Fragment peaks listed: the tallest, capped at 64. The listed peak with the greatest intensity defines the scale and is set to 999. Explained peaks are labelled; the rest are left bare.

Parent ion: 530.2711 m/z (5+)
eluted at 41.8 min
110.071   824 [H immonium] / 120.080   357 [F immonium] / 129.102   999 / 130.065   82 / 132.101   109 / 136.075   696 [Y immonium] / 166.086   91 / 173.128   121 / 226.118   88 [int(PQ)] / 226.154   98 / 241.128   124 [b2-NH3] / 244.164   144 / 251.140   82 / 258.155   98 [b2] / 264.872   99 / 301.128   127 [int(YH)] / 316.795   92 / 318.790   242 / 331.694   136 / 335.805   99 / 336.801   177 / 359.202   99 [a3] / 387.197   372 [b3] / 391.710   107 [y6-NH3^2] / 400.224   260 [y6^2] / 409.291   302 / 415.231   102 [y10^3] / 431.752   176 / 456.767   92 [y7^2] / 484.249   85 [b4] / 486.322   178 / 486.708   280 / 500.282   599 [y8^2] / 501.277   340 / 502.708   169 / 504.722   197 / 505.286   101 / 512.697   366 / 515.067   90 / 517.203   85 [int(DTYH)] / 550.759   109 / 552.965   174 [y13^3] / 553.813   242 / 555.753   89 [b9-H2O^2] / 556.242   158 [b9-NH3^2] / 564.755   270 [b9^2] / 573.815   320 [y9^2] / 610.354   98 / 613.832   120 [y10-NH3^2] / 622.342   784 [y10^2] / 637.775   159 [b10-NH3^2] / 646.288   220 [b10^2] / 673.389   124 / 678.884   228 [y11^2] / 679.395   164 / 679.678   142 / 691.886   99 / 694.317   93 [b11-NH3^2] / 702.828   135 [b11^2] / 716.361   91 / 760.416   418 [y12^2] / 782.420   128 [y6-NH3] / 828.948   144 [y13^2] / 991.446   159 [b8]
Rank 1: TREPQDTYHYLPFSLPHRRPH (99%)
Mass error: -0.5 ppm | Backbone bonds with an ion: 11 of 20 | Protein match: Clusterin (CLU, P10909) | Position in protein: 197-217 | Organism: Homo sapiens | Precursor neutral mass: 2646.319 Da | Order not fixed by the main ion series: T1-R2, Q5-Y8, P16-H21

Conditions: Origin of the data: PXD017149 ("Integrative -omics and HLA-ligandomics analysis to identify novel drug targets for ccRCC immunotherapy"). Sample source (organism): Homo sapiens. The sample: material: tumor tissue; clinical group: clear cell renal cell carcinoma; extract: HLA class II peptides (Tü39 and L243 immunoprecipitation). Undigested sample; no protease applied. Recorded with HCD fragmentation (instrument: LTQ Orbitrap).